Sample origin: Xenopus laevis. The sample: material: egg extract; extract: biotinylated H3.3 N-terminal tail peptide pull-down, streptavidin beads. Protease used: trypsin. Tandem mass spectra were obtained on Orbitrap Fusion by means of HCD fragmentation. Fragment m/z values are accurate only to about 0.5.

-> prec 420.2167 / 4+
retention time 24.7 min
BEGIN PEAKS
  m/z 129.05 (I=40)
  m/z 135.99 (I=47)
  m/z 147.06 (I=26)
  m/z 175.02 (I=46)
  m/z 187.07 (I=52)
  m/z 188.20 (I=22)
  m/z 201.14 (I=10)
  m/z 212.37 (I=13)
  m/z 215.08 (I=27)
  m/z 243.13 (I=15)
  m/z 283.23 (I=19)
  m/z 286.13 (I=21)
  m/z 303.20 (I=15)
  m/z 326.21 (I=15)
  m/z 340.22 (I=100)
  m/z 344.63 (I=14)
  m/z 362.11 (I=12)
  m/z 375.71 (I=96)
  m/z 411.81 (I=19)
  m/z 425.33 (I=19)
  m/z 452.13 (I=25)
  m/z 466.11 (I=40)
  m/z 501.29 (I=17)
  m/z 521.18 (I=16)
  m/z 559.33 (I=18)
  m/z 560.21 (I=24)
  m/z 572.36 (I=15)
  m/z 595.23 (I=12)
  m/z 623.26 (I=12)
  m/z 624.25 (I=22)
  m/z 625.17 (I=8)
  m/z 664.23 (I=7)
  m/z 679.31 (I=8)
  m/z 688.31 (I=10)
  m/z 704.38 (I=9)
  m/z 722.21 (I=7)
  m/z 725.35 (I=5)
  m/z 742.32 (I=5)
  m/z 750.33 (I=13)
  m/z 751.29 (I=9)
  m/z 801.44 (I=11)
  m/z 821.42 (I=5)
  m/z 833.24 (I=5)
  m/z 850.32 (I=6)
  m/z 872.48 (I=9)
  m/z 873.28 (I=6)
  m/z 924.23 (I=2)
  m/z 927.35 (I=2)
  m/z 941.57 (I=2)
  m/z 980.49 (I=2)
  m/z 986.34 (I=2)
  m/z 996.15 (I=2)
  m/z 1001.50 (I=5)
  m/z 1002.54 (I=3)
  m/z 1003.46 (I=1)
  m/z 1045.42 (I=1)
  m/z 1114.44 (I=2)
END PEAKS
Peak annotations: imm Y = 135.99; y1 = 175.02; b5++ = 283.23; y2-NH3 = 286.13; y2 = 303.20; b6++ = 340.22; b10+++ = 362.11; b7++ = 375.71; b8++ = 425.33; b4 = 452.13; y3 = 466.11; y4 = 595.23; y5-H2O = 664.23; b6 = 679.31; b12++ = 688.31; b7 = 750.33
Peptide call: SRAHLNAVFSEYQR (prob. 0.99)
Calculated monoisotopic mass: 1676.8383 Da
Bond coverage: 9 of 13
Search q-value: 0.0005